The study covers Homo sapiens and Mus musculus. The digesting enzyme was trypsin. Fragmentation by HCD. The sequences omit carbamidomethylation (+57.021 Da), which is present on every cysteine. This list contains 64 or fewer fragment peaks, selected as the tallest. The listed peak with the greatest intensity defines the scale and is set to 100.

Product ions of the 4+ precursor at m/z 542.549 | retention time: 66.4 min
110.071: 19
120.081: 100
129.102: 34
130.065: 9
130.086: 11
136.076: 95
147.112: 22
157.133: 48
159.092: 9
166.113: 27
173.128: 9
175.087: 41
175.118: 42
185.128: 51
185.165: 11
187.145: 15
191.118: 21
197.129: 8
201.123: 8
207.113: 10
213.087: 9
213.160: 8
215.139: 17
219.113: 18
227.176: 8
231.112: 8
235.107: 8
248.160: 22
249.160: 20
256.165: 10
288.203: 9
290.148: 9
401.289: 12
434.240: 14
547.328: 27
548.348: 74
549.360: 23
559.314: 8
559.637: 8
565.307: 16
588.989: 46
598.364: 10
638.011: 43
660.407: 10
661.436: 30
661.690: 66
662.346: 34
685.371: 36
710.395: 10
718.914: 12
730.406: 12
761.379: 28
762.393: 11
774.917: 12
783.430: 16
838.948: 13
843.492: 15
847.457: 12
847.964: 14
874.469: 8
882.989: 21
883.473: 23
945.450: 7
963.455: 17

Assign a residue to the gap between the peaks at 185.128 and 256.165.
A residue mass of 71.037, that of alanine (A), matches the observed gap of 71.037.

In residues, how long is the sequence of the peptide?
Length: 19 residues.

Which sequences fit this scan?
1. LAAFAQELGGRYFALVERR (confidence 99%)

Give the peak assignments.
- 175.118: y1
- 166.113: y2 2+
- 718.914: y12 2+
- 783.430: y13 2+
- 847.457: y14 2+
- 565.307: y14 3+
- 882.989: y15 2+
- 588.989: y15 3+
- 638.011: y16 3+
- 661.690: y17 3+
- 685.371: y18 3+
- 185.128: b2
- 256.165: b3
- 710.395: y12-NH3 2+
- 774.917: y13-NH3 2+
- 838.948: y14-NH3 2+
- 874.469: y15-NH3 2+
- 883.473: b9-H2O
- 157.133: a2
- 185.165: LV-CO internal
- 191.118: AF-CO internal
- 213.160: LV internal
- 219.113: AF internal
- 290.148: AAF internal
- 120.081: imm. F
- 136.076: imm. Y
- 847.964: y14 2+ 13C